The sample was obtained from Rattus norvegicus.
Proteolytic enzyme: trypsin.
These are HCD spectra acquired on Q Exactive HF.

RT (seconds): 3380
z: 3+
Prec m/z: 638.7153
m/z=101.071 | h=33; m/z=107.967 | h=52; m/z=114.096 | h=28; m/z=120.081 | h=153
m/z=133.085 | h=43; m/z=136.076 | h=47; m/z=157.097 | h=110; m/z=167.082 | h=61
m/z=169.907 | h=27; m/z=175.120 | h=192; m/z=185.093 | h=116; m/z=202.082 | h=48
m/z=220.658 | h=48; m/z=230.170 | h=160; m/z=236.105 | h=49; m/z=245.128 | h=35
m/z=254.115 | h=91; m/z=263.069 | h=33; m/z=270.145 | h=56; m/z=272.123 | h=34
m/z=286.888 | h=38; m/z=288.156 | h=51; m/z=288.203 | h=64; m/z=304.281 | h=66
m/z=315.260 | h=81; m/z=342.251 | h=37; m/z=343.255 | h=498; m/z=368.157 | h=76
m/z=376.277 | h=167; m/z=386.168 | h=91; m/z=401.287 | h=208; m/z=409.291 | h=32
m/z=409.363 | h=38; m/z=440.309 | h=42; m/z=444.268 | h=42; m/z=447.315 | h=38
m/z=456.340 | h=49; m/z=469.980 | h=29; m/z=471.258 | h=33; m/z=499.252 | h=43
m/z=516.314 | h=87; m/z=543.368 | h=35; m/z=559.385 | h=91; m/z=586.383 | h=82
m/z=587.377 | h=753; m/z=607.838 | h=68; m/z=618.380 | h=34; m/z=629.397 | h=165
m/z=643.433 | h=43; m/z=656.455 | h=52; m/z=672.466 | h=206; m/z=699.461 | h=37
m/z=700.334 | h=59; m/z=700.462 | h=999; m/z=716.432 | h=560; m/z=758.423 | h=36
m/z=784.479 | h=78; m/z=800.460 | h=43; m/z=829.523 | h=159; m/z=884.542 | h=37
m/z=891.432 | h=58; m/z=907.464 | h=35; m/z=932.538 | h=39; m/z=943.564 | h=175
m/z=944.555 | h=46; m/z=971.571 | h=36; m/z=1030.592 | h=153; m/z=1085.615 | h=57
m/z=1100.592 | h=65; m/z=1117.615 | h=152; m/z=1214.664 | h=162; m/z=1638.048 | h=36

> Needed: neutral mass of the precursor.
1913.124 Da, i.e. (m/z − 1.00728) × 3.

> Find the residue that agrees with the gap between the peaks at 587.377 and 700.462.
The distance between the peaks is 113.085, which fits the residue mass of leucine or isoleucine (L/I), 113.084.

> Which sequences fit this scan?
(tmt)-LPFLPSSNLSLDILR 0.99

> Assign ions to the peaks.
700.462: b4, 587.377: b3, 716.432: y6, 343.255: b1, 401.287: y3, 672.466: a4, 175.120: y1, 943.564: y8, 629.397: y5, 1214.664: y11, 230.170: intact tag, 829.523: y7, 120.081: imm. F, 1030.592: y9, 1117.615: y10, 185.093: PS internal, 157.097: PS-CO internal, 386.168: PSSN internal, 559.385: a3, 254.115: PSS-H2O internal, 516.314: y4, 315.260: a1, 607.838: y11^2, 1100.592: y10-NH3, 288.203: y2, 167.082: PS-H2O internal, 1085.615: b8, 202.082: SN internal, 499.252: PSSNL internal, 440.309: b2, 884.542: b6, 971.571: b7, 245.128: PF internal, 272.123: PSS internal

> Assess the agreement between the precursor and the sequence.
The calculated value is m/z 638.7136, and the resulting error is +2.7 ppm.

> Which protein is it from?
Proteasome maturation protein (Pomp, M0RBE4), residues 148 to 162.